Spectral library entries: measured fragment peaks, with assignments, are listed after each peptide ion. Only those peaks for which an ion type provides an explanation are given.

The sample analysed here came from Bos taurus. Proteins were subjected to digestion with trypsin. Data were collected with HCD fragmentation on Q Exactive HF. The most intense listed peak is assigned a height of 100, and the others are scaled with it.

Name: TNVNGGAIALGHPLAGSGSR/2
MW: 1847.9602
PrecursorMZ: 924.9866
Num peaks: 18
175.119 9 y1
216.098 35 b2
315.166 10 b3
463.225 16 y5
534.263 11 y6
596.270 9 b7-H2O
597.258 11 b7-NH3
614.295 9 b7
744.400 100 y8
767.908 8 y17++
798.414 9 b9
881.447 16 y9
916.469 9 p-NH3++
938.482 49 y10
1051.558 25 y11
1105.560 22 b12
1122.605 39 y12
1235.680 15 y13
ID confidence: 0.99

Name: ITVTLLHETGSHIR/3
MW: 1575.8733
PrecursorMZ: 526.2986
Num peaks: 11
175.119 41 y1
187.144 100 a2
197.128 33 b2-H2O
215.140 55 b2
288.202 22 y2
296.194 34 b3-H2O
670.360 47 y6
732.404 32 y13++
799.408 46 y7
936.461 58 y8
1049.549 28 y9
ID confidence: 0.99